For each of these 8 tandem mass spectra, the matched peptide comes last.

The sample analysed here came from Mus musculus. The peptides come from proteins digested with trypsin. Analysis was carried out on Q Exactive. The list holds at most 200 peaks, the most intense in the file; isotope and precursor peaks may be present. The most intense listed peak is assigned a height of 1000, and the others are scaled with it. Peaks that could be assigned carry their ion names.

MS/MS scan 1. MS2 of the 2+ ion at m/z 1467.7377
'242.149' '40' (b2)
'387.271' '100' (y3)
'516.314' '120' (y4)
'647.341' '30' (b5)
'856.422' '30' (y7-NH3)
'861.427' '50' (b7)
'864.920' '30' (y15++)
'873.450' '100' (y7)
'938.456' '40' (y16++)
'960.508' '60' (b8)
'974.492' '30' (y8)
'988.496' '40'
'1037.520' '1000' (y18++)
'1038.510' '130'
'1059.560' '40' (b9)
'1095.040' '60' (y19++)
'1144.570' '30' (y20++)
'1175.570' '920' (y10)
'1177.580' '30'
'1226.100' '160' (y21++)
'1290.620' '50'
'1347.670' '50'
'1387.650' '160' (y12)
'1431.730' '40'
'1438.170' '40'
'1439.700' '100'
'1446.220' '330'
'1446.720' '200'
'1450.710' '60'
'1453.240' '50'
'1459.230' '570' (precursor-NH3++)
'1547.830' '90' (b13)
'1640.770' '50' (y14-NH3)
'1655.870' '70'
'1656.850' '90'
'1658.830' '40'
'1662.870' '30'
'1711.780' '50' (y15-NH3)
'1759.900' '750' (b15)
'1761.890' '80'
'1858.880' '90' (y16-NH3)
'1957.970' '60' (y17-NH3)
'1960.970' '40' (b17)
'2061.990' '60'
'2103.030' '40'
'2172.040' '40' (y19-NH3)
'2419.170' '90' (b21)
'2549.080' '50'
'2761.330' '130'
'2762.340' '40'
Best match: LQLEYVDVVFANRPDSNTPMEEIVR
ID confidence: firm
Other possibilities: none found
Intensity explained: 73% | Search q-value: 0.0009

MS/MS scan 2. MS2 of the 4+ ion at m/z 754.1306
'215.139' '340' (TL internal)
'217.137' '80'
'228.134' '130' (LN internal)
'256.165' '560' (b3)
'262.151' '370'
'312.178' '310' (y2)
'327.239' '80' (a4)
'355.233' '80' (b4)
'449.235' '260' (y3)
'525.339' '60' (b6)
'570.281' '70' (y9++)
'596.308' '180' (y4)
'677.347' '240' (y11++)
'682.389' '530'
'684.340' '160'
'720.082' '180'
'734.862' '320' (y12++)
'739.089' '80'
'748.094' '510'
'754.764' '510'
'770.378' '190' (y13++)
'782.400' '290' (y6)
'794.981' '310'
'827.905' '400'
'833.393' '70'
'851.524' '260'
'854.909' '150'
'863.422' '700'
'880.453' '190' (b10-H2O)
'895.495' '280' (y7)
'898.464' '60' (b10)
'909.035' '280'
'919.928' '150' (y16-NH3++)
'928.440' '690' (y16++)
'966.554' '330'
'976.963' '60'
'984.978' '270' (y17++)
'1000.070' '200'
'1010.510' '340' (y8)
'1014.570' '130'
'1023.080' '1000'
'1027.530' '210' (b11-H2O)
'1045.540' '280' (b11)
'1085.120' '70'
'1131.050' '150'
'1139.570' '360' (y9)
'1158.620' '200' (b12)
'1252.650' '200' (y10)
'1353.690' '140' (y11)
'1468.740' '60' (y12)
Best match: ALAVGLNDGSFLMANADTLEDLVSFHHR
ID confidence: good
Other possibilities: none found
Intensity explained: 50% | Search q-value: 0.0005

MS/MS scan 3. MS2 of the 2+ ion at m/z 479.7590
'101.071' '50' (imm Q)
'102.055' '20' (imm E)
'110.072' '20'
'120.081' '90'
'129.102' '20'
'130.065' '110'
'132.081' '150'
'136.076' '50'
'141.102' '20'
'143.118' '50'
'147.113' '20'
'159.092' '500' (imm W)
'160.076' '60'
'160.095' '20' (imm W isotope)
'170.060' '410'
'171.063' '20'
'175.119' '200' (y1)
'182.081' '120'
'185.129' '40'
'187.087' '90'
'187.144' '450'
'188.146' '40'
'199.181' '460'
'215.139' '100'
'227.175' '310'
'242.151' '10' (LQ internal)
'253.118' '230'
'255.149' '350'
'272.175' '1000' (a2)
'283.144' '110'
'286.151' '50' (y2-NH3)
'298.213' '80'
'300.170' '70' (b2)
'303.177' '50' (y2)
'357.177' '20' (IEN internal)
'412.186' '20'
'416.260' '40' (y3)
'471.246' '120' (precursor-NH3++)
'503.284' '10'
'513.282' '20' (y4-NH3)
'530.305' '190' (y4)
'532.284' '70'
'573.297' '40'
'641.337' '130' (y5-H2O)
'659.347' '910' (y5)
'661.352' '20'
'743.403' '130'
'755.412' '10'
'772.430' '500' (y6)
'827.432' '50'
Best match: WIENLQR
ID confidence: firm
Other possibilities: none found
Intensity explained: 51% | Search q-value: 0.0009

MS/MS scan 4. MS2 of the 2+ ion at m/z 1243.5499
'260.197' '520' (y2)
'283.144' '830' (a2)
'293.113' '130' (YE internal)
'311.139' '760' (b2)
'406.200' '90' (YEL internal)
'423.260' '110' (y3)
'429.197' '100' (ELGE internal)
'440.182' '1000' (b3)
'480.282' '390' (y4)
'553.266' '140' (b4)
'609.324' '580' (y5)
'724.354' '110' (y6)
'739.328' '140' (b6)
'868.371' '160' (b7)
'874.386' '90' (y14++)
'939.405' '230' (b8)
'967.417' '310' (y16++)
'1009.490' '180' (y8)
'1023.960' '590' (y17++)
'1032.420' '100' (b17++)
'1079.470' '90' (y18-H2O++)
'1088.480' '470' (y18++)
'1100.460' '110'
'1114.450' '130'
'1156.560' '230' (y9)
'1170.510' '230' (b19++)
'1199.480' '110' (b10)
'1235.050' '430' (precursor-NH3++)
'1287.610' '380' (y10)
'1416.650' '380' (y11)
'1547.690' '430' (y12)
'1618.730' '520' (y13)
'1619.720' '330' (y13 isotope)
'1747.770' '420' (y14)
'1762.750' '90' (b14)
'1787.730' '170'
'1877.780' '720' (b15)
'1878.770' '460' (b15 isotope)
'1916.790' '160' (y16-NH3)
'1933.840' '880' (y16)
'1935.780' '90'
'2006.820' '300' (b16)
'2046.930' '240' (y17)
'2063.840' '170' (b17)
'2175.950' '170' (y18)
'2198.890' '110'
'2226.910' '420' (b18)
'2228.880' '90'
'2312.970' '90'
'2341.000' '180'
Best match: FYELGEEAMEMFREDEGYIK
ID confidence: firm
Other possibilities: none found
Intensity explained: 94% | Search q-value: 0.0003

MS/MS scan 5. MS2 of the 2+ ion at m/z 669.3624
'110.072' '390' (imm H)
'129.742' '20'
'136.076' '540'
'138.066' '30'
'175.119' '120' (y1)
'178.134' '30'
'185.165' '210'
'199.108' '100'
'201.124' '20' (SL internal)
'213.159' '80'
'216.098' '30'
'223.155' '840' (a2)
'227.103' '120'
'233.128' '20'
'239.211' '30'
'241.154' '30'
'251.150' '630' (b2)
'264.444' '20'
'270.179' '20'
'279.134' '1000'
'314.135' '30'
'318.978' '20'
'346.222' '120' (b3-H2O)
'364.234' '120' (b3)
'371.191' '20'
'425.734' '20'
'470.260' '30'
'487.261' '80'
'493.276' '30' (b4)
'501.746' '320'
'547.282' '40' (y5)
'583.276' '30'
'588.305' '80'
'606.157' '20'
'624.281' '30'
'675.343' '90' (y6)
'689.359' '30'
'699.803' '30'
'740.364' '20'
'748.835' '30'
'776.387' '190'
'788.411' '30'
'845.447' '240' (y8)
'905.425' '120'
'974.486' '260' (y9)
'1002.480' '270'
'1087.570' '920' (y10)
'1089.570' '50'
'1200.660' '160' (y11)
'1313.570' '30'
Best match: HIIEGLQGSLDR
ID confidence: firm
Other possibilities: none found
Intensity explained: 51% | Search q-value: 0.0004

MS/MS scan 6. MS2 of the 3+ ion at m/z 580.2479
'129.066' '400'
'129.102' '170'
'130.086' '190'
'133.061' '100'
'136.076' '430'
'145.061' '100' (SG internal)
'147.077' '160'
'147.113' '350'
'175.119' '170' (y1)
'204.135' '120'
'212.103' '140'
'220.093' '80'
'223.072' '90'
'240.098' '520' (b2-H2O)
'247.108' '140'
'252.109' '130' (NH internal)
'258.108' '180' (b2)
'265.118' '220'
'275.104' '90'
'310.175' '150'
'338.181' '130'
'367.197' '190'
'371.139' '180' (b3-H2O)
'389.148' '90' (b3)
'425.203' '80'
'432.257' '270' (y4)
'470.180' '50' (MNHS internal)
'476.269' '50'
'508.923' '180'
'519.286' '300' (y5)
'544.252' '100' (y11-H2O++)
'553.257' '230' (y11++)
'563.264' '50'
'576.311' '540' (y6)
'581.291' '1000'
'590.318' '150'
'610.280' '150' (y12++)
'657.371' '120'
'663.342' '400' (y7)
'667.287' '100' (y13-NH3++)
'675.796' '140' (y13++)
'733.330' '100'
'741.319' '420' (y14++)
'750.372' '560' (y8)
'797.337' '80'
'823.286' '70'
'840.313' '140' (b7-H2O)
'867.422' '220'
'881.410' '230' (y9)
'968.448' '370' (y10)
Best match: EQMMNHSMSSGSGSLR
ID confidence: firm
Other possibilities: none found
Intensity explained: 51% | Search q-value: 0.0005

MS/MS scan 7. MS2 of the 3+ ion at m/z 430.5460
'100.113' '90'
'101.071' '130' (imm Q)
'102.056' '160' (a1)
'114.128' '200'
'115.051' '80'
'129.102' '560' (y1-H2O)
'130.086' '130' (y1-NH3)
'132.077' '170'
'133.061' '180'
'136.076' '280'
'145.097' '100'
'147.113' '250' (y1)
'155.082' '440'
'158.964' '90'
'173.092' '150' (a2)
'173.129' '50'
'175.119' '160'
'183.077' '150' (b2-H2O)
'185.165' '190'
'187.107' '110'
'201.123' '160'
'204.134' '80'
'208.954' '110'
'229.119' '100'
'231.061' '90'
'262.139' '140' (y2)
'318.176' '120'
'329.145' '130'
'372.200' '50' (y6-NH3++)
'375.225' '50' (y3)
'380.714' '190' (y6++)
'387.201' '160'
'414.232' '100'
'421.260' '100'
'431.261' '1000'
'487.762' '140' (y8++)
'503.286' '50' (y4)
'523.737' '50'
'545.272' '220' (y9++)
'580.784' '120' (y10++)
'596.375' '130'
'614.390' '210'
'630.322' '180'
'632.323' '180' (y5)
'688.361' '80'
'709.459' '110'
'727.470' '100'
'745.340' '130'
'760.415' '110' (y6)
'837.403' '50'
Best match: EADDVKEQIDK
ID confidence: firm
Other possibilities: none found
Intensity explained: 34% | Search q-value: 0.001

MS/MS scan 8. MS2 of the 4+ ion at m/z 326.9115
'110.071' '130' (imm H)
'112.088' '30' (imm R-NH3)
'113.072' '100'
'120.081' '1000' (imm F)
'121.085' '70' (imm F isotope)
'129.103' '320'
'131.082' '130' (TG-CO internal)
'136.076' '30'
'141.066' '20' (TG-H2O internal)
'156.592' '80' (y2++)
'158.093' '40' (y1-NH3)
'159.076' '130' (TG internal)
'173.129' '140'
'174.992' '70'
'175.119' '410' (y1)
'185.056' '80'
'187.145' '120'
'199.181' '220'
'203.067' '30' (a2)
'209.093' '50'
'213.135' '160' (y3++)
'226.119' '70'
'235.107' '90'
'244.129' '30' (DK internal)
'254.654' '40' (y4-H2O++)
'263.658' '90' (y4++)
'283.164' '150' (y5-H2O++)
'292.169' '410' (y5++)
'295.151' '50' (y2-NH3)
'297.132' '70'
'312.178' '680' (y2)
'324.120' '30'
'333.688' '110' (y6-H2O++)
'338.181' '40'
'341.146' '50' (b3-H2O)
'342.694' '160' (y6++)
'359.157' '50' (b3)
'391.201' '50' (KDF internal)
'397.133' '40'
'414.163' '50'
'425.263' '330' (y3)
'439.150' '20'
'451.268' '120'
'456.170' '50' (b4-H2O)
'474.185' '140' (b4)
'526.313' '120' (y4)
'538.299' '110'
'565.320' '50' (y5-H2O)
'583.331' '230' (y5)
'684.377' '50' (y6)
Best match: DDKDFTGTIHR
ID confidence: firm
Other possibilities: none found
Intensity explained: 74% | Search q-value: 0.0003